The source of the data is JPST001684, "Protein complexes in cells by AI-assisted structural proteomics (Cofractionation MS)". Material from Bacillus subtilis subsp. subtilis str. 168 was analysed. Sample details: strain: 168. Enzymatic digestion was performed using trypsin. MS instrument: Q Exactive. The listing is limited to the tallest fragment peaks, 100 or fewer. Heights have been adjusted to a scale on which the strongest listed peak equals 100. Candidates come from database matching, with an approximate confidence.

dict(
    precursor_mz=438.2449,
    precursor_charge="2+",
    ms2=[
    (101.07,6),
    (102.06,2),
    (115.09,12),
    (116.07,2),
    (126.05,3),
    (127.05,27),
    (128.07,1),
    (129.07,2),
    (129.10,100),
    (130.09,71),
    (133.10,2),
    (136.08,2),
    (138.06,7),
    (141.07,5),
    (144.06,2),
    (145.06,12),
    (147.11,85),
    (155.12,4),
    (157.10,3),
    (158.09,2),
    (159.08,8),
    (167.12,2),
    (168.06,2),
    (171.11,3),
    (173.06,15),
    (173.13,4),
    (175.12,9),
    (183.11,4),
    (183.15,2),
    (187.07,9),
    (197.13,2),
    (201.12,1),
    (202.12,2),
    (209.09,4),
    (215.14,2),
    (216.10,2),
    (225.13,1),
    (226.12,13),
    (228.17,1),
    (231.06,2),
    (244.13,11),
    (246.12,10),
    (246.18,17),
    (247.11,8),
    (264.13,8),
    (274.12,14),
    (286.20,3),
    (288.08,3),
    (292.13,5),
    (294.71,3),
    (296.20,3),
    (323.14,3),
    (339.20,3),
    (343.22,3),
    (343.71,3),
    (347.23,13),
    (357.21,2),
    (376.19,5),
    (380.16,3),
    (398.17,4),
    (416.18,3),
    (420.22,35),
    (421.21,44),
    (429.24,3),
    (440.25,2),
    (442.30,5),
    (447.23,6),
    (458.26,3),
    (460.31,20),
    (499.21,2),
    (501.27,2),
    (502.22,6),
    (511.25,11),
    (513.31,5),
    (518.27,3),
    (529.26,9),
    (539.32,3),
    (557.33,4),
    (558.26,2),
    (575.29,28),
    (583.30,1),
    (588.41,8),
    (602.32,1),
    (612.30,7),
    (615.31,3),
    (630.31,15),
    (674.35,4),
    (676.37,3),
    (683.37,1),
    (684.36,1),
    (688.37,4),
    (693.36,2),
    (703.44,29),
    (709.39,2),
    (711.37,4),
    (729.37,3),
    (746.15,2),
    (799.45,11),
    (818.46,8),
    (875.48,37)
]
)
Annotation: 147.11 y1+ +K | 246.18 y2+ +V | 347.23 y3+ +T | 460.31 y4+ +L | 588.41 y5+ +K | 294.71 y5++ | 703.44 y6+ +D | 818.46 y7+ +D | 173.06 b2+ +GD | 288.08 b3+ +D | 416.18 b4+ +K | 529.26 b5+ +L | 630.31 b6+ +T | 729.37 b7+ +V | 129.10 y1-H2O+ | 130.09 y1-NH3+ | 228.17 y2-H2O+ | 442.30 y4-H2O+ | 286.20 y5-NH3++ | 343.22 y6-H2O++ | 343.71 y6-NH3++ | 398.17 b4-H2O+ | 511.25 b5-H2O+ | 612.30 b6-H2O+ | 711.37 b7-H2O+ | 145.06 a2+ | 501.27 a5+ | 602.32 a6+ | 429.24 precursor-H2O++ | 875.48 precursor+ | 357.21 DKL internal | 458.26 DKLT internal
Proposed peptide: GDDKLTVK, firm
Modifications: none
Elemental formula: C37H66N10O14
Explained intensity: 56%
Protein match: 33 kDa chaperonin (hslO, P37565)
Location: 58-65
Species: Bacillus subtilis
Residues whose order the peaks leave open: none